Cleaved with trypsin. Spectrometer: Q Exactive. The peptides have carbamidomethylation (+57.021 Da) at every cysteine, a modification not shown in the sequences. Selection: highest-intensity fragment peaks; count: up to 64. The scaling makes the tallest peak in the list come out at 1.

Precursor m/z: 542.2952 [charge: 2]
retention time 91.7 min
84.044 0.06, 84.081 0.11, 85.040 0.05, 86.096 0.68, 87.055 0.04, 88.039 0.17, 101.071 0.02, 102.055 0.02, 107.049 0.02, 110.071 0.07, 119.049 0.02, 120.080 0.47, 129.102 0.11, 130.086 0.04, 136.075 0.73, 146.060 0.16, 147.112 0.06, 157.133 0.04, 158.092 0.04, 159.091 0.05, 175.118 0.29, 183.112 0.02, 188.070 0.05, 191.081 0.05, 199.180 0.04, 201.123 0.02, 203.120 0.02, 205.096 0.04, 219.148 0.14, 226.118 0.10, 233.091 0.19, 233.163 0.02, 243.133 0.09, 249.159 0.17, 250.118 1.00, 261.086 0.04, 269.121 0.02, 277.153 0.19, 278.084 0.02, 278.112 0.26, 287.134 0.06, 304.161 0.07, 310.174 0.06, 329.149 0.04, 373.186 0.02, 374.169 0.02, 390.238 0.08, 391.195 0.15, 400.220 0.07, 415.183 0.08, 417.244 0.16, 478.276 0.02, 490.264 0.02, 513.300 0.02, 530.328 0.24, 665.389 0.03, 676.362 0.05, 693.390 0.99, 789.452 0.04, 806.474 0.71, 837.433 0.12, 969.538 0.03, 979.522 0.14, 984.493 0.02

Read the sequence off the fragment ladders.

Precursor m/z 542.2952, charge 2+, neutral mass 1082.576 Da.

The y series goes from the C-terminus, and its starting value is water plus a proton (19.018):
y1 175.118: +156.100 = R
y2 304.161: +129.043 = E
y3 417.244: +113.083 = L/I
y4 530.328: +113.084 = L/I
y5 693.390: +163.062 = Y
y6 806.474: +113.084 = L/I
y7 969.538: +163.064 = Y
Subtract the last y ion from the whole peptide (MH+): 114.05 = N

b ladder, starting at 1.007 for a proton, read from the N-terminus:
b2 278.112: +277.105 = a gap that fits N + Y (order open)
b3 391.195: +113.083 = L/I

The peptide that matches is NYIYLLER, with a calculated mass of 1082.576 Da. Note that the steps do not separate L from I.

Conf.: almost certain, 99%
Peak labels: {"175.118": "y1", "304.161": "y2", "417.244": "y3", "530.328": "y4", "693.390": "y5", "806.474": "y6", "969.538": "y7", "278.112": "b2", "391.195": "b3", "158.092": "y1-17", "287.134": "y2-17", "400.220": "y3-17", "513.300": "y4-17", "676.362": "y5-17", "789.452": "y6-17", "261.086": "b2-17", "373.186": "b3-18", "374.169": "b3-17", "87.055": "a1", "250.118": "a2", "243.133": "int. LE", "249.159": "int. YI-28", "277.153": "int. YI", "390.238": "int. IYL", "84.044": "imm E-18", "86.096": "imm L/I", "102.055": "imm E", "136.075": "imm Y"}